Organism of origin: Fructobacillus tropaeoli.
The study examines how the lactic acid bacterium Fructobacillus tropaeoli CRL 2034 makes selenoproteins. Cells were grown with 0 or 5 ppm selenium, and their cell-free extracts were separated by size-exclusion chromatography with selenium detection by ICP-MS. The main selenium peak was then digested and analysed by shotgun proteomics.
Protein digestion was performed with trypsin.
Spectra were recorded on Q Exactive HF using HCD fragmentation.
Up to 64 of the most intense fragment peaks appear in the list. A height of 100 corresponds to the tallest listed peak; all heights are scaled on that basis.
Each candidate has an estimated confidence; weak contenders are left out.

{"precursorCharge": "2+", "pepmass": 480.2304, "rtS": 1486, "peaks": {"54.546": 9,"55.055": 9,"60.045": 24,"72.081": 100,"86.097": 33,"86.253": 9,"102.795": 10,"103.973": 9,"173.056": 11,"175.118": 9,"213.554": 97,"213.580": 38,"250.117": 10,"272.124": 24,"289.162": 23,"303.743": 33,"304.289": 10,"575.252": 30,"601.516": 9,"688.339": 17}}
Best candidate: DGVIGNDNR
P(correct): 99%
Modified residues: none
Elemental formula: C37H62N14O16
Calculated monoisotopic mass: 958.4468 Da
Mass error: -0.6 ppm
Explained intensity: 48%
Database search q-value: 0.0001
From protein: Phosphoglycerate kinase (pgk, A0A3F3H4C0)
Location: 28-36
Observed mass: 958.446 Da
Residues the ladder does not order: D1-G2, G5-D7
Annotated peaks: 72.081 [Imm-V] | 86.097 [Imm-L/I] | 173.056 [b2] | 175.118 [y1] | 272.124 [b3] | 289.162 [y2] | 575.252 [y5] | 688.339 [y6]